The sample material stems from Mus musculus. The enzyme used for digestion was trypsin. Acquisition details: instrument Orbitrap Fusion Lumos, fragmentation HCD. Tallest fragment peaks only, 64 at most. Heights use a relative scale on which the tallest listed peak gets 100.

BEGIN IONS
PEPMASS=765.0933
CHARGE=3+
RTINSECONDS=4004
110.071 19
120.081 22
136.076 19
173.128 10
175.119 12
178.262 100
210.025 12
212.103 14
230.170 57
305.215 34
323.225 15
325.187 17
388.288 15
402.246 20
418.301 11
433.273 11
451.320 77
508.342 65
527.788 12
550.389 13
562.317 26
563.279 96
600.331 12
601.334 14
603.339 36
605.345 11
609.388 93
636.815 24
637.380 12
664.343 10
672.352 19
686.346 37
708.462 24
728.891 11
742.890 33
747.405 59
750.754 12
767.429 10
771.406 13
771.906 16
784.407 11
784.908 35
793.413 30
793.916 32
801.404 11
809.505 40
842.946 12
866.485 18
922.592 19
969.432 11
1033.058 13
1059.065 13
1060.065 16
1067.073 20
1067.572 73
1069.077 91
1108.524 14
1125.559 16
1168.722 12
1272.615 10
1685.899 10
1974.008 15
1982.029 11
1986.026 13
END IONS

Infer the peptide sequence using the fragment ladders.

Precursor m/z 765.0933, charge 3+, neutral mass 2292.258 Da.

y ions: C-terminus first, starting mass water plus a proton (19.018):
y1 451.320: +432.302 = K(+304.21)
y2 508.342: +57.022 = G
y3 609.388: +101.046 = T
y4 708.462: +99.074 = V
y5 809.505: +101.043 = T
y6 922.592: +113.087 = L/I
y8 1168.722: +246.130 = a gap, perhaps F + V
End of the y ladder to MH+: 1124.54 = a gap, not read here

Reading the b ions from the N-terminus, with a proton (1.007) as the start:
b1 433.273: +432.266 = Q with the terminal +304.21
b2 562.317: +129.044 = E
b ion 1125.559: +563.242 = a gap, not read here
b ion 1272.615: +147.056 = F

The complement of y 922.592 lies 99.07 from b 1272.615: V

The steps fix (+304.21)-QE{563.242}FVLTVTGK(+304.21), where a mass stands for residues that they leave open. L stands for leucine or isoleucine, which have the same mass.

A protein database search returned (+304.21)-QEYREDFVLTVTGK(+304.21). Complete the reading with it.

The gap of 563.242 is YRED, calculated 563.234.
The whole peptide comes to 2292.261 Da, against 2292.258 measured.

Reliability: high
Fragment ions:
  120.081 imm F
  136.076 imm Y
  305.215 whole tag
  433.273 b1
  451.320 y1
  508.342 y2
  562.317 b2
  563.279 b6^2
  609.388 y3
  636.815 b7^2
  686.346 b8^2
  708.462 y4
  742.890 b9^2
  784.407 b10-18^2
  784.908 b10-17^2
  793.413 b10^2
  793.916 b10^2 iso1
  809.505 y5
  842.946 b11^2
  866.485 y12^2
  922.592 y6
  1108.524 b6-17
  1125.559 b6
  1168.722 y8
  1272.615 b7